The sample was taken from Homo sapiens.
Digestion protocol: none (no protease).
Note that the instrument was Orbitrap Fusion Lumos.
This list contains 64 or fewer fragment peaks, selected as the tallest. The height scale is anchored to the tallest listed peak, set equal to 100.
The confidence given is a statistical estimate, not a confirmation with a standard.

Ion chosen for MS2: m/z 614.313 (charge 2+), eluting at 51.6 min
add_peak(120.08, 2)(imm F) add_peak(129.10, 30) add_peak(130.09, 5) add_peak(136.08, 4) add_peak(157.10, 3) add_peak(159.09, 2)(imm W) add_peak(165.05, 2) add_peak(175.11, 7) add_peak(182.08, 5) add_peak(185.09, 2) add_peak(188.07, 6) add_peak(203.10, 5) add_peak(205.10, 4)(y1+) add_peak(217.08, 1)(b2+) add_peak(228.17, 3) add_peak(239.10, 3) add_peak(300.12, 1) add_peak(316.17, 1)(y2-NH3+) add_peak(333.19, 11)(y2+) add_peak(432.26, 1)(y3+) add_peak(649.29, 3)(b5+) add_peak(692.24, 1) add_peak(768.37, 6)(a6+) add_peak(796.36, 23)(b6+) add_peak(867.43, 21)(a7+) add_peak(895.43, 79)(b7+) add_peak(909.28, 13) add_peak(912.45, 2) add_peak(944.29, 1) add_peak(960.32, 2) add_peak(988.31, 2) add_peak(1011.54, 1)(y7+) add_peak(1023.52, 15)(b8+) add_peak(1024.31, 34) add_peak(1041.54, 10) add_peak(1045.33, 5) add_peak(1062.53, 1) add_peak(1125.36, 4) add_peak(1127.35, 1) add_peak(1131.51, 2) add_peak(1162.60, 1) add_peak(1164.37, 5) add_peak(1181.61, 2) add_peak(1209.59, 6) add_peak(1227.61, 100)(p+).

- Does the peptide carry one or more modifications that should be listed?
  Modifications to report: none.

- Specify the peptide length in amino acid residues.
  It has 9 residues.

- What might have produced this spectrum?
  SEREFFVKW (99%)

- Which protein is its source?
  Chromodomain-helicase-DNA-binding protein 3 (CHD3, Q12873), residues 546 to 554.

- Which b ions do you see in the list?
  b2, b5, b6, b7 and b8.

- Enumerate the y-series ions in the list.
  y1, y2, y3 and y7.

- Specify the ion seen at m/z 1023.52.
  m/z 1023.52 represents b8+, namely the first 8 residues (SEREFFVK), charge 1+.